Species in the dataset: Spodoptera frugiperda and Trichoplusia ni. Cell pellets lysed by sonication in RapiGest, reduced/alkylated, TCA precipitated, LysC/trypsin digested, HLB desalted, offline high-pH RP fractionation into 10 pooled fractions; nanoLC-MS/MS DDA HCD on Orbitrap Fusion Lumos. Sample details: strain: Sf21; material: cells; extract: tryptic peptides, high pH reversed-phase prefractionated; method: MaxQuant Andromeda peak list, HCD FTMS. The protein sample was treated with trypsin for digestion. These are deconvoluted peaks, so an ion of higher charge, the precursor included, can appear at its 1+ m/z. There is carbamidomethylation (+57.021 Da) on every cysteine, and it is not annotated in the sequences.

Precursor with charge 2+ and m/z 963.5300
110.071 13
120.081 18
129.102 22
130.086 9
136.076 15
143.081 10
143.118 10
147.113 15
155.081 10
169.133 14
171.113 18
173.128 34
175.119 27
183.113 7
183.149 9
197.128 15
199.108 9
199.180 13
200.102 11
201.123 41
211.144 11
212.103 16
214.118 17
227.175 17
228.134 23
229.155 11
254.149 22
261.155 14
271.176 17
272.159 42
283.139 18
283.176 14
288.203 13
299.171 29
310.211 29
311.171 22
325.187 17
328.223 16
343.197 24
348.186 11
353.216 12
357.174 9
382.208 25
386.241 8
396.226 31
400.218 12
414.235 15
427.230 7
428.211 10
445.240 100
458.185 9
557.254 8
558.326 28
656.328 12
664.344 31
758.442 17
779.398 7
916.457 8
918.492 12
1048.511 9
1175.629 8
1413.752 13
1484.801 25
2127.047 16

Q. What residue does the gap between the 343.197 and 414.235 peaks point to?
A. The two peaks differ by 71.038; this matches alanine (A), residue mass 71.037.

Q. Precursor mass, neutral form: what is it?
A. 1925.045 Da, where the mass equals 2 times (m/z − 1.00728).

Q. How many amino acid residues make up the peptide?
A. Length: 20 residues.

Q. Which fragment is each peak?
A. 129.102 [y1-H2O]; 130.086 [y1-NH3]; 143.081 [int AA]; 143.118 [int AV-CO]; 147.113 [y1]; 171.113 [int AV]; 173.128 [a2]; 183.113 [b2-H2O]; 183.149 [int LP-CO]; 199.180 [int IL-CO]; 201.123 [b2]; 211.144 [int LP]; 214.118 [int AAA]; 227.175 [int IL]; 254.149 [b3-H2O]; 261.155 [y2]; 272.159 [b3]; 325.187 [b4-H2O]; 343.197 [b4]; 348.186 [y3]; 357.174 [int AAVD]; 386.241 [a5]; 396.226 [b5-H2O]; 414.235 [b5]; 427.230 [y4-H2O]; 428.211 [y4-NH3]; 445.240 [y4]; 558.326 [y5]; 758.442 [y7]; 1413.752 [y14]

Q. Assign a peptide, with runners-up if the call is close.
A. SIAAAVDGADVVVSILPSNK, 99%

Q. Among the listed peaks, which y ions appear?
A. y1, y2, y3, y4, y5, y7 and y14.